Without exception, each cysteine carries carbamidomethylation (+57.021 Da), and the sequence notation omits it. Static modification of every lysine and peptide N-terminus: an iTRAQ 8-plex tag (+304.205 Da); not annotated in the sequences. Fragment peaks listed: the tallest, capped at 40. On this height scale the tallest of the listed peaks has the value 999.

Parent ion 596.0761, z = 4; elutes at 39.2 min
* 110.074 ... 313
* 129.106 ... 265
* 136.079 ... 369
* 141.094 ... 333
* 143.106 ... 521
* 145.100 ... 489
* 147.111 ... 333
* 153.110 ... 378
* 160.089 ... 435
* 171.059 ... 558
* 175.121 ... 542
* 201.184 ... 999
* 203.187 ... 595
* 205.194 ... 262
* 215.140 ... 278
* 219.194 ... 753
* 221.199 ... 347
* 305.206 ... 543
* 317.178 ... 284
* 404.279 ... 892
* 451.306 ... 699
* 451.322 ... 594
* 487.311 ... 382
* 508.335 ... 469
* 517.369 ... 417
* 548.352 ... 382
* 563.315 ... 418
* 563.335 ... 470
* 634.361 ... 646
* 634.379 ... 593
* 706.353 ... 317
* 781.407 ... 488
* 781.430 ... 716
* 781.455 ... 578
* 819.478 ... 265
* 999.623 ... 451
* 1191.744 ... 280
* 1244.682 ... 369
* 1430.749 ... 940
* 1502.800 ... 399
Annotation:
1430.749 → b7
781.430 → y6
634.361 → y5
175.121 → y1
563.335 → y4
999.623 → b3
1244.682 → b5
Proposed sequence: FKDMNADAVFAFQLR
Est. probability: 0.99
Molecular formula: C95[13C]14H169N27[15N]2O28S; Precursor error: -2.9 ppm; Backbone bonds with an ion: 7 of 14; Measured neutral mass: 2380.275 Da; Residues whose order the peaks leave open: F1-D3, M4-N5, A6-D7, A8-V9, F12-L14

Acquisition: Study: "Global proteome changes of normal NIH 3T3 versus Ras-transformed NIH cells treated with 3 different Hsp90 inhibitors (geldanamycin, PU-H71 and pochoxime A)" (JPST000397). Material from Mus musculus was analysed. Experimental condition: material: cultured fibroblast cells; time: 24 h treatment; medium: DMEM with 10% fetal bovine serum; mixed in run: normal NIH-3T3 and Ras-transformed NIH-3T3 cells treated with vehicle (DMSO), geldanamycin, PU-H71 or pochoxime A. Digestion of the proteins employed trypsin. MS used: TripleTOF 5600.